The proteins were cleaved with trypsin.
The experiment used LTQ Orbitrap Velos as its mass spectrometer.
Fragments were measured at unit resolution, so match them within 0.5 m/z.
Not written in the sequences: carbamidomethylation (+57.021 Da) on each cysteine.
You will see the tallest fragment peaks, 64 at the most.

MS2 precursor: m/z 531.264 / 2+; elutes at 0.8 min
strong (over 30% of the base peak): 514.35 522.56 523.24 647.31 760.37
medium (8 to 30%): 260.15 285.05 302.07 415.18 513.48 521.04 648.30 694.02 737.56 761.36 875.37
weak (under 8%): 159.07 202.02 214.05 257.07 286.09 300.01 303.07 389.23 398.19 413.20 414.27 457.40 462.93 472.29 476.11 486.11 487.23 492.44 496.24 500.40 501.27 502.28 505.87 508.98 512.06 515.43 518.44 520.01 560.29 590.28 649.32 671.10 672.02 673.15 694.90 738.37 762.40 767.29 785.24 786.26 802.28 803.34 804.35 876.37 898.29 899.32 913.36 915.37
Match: WDLGNSELK
Confidence in the match: 0.99
PTMs: none
Backbone bonds with an ion: 7 of 8
Residues the ladder does not order: N5-S6
Marked peaks: {"y2": 260.15, "y3": 389.23, "y5": 590.28, "y6": 647.31, "y7": 760.37, "y8": 875.37, "b2": 302.07, "b3": 415.18, "b4": 472.29, "b7": 802.28, "b8": 915.37, "b2-NH3": 285.05, "b7-NH3": 785.24, "b8-NH3": 898.29, "prec-H2O^2+": 522.56, "prec-NH3^2+": 523.24, "y6 iso1": 648.30, "y7 iso1": 761.36, "b7-NH3 iso1": 786.26, "y8 iso1": 876.37, "b8-NH3 iso1": 899.32}